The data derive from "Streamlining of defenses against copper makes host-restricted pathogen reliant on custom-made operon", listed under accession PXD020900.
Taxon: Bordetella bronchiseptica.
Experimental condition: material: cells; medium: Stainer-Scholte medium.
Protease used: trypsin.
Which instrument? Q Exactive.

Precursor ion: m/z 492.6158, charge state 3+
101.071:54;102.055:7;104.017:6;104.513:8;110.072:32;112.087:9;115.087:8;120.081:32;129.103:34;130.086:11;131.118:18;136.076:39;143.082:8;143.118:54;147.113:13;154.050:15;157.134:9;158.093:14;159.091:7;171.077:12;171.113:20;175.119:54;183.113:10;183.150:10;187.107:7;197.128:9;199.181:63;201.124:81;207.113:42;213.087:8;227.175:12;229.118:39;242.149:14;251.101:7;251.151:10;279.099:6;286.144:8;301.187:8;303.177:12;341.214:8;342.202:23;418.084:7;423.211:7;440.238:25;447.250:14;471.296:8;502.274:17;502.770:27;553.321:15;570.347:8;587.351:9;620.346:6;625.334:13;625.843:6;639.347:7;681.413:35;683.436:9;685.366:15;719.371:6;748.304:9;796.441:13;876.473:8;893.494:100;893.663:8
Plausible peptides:
- ILDIQPDKLHQR	very high
Mods: none; Elemental formula: C65H110N20O19; Calculated monoisotopic mass: 1474.8256 Da; Precursor mass error: -0.0 ppm; Bond coverage: 9 of 11; Measured neutral mass: 1474.826 Da; Order not shown by the fragments: I4-Q5
Matched peaks: 101.071 Imm-Q, 110.072 Imm-H, 112.087 Imm-R-17, 158.093 y1-17, 175.119 y1, 199.181 a2, 201.124 int LD-28, 213.087 int PD, 227.175 b2, 229.118 int LD, 242.149 int IQ, 251.151 int LH, 303.177 y2, 341.214 y5^2+, 342.202 b3, 423.211 y3-17, 440.238 y3, 447.250 y7^2+, 502.274 y8-18^2+, 502.770 y8-17^2+, 553.321 y4, 625.334 y10^2+, 681.413 y5, 796.441 y6, 876.473 y7-17, 893.494 y7